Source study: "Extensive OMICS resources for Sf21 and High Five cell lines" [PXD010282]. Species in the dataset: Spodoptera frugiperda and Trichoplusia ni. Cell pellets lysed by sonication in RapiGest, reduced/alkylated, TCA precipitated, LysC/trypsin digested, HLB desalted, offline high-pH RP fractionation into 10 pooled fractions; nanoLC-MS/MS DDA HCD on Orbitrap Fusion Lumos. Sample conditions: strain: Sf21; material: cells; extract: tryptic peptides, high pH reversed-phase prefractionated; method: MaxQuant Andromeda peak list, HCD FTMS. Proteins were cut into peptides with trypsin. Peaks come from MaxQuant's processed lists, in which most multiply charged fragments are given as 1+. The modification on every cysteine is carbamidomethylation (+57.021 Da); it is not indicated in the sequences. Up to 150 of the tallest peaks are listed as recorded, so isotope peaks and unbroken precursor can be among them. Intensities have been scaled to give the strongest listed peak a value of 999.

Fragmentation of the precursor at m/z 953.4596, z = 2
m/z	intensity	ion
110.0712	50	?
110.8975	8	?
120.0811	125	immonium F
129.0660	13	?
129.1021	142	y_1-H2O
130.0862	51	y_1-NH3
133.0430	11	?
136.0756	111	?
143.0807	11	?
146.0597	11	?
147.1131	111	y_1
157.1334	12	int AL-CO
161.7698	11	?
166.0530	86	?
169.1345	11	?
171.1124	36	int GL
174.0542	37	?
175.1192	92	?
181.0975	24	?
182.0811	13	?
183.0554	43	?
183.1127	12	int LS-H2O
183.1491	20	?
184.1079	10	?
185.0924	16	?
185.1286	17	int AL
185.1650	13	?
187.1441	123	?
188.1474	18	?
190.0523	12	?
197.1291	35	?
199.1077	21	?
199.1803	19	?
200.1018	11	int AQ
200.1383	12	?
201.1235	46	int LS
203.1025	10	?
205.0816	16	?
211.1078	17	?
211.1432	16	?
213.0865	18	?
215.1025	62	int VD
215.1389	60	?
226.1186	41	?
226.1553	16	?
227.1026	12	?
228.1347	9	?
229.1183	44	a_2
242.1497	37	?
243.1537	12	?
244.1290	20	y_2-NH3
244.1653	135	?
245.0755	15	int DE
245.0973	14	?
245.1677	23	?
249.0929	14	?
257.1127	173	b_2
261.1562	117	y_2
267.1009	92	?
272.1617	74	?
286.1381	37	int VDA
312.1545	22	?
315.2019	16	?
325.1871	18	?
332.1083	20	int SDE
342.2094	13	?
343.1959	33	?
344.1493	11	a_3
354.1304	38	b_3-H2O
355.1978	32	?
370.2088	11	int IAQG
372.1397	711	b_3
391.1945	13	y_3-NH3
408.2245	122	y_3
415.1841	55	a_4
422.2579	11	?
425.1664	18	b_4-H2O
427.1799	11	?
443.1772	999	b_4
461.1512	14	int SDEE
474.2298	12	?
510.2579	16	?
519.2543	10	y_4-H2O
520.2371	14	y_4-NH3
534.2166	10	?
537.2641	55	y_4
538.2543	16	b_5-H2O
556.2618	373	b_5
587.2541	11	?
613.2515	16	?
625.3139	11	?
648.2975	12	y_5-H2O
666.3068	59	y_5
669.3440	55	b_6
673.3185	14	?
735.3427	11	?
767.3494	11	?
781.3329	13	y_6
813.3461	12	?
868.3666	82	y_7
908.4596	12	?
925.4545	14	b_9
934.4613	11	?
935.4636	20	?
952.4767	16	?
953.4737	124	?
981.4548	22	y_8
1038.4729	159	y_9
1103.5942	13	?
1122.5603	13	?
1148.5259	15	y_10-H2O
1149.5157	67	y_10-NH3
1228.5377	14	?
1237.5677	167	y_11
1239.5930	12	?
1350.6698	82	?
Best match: [+27.9949]-EVDALIAQGLSDEEFNK (fairly high)
Modifications: formylation on the N-terminus; Mass error: +2.3 ppm; Neutral mass: 1904.905 Da